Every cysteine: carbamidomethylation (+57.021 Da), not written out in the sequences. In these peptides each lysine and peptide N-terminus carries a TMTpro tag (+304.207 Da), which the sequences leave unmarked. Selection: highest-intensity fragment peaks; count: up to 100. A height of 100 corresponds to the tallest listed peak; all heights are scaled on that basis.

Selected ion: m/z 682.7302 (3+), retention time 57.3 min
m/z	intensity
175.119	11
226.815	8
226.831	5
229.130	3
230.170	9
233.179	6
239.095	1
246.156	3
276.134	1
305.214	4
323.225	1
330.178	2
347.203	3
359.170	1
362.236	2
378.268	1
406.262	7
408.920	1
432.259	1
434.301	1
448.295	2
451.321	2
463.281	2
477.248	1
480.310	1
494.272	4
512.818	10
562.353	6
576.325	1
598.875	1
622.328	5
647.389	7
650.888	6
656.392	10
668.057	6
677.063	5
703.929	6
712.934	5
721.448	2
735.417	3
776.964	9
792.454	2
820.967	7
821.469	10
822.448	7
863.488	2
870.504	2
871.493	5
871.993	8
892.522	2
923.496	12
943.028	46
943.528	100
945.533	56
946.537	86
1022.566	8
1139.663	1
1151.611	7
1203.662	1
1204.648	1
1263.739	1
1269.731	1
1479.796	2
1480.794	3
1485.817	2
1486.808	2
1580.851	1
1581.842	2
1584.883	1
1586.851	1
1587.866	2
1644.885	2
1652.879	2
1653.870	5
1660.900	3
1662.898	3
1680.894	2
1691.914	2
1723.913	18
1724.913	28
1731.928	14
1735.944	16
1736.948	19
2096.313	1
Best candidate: TGKEVTSIQFTAR (prob. 99%)
Mods: only the fixed ones; Elemental formula: C78[13C]14H154N20[15N]4O27; Calculated mass: 2045.1766 Da; Share of listed intensity explained: 24%; Bond coverage: 12 of 12; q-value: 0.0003; Precursor neutral mass: 2045.169 Da; Order not shown by the fragments: none
Fragment annotation: 175.119 y1; 229.130 y2-NH3; 246.156 y2; 305.214 tag ion; 330.178 y3-NH3; 347.203 y3; 378.268 a1; 406.262 b1; 448.295 b3^2+; 463.281 b2; 477.248 y4-NH3; 494.272 y4; 512.818 b4^2+; 562.353 b5^2+; 622.328 y5; 647.389 b7-H2O^2+; 656.392 b7^2+; 677.063 p-NH3^3+; 703.929 b8-H2O^2+; 712.934 b8^2+; 735.417 y6; 776.964 b9^2+; 792.454 y11^2+; 820.967 y12^2+; 821.469 y12^2+ isotope; 822.448 y7; 923.496 y8; 1022.566 y9; 1151.611 y10

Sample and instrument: Digest: trypsin. MS instrument: Orbitrap Fusion Lumos.